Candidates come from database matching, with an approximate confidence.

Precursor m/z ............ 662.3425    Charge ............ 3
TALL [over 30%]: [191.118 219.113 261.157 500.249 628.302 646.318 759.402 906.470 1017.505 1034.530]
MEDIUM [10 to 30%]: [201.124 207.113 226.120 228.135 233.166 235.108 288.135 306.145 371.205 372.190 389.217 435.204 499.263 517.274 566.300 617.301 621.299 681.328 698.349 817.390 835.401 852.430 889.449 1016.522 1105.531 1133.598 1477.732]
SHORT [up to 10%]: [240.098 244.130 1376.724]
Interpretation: FASFIDK[Carbamyl]VQFLEQQNK
Certainty: highly likely, 90%
Modifications: carbamylation on K7; Formula: C91H137N23O27; Matched intensity: 87%; Bonds covered: 12 of 15; Measured neutral mass: 1984.006 Da
Peak annotations: 191.118 a2, 207.113 internal SF-CO, 219.113 b2, 228.135 internal VQ, 235.108 internal SF, 244.130 y2-NH3, 261.157 y2, 288.135 b3-H2O, 306.145 b3, 371.205 y3-H2O, 372.190 y3-NH3, 389.217 y3, 435.204 b4-H2O, 499.263 y4-H2O, 500.249 y4-NH3, 517.274 y4, 566.300 b5, 628.302 y5-H2O, 646.318 y5, 681.328 b6, 759.402 y6, 835.401 b7-NH3, 852.430 b7, 889.449 y7-NH3, 906.470 y7, 1016.522 y8-H2O, 1017.505 y8-NH3, 1034.530 y8, 1133.598 y9

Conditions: Organism of origin: Enterobacter cloacae. Sample details: strain: ATCC 23355; material: cell lysate; extract: streptavidin enrichment of click-labelled proteins. Proteins were digested with trypsin. Instrument = Q Exactive Plus. Fragment m/z values are singly charged equivalents where a charge could be assigned, and as recorded otherwise.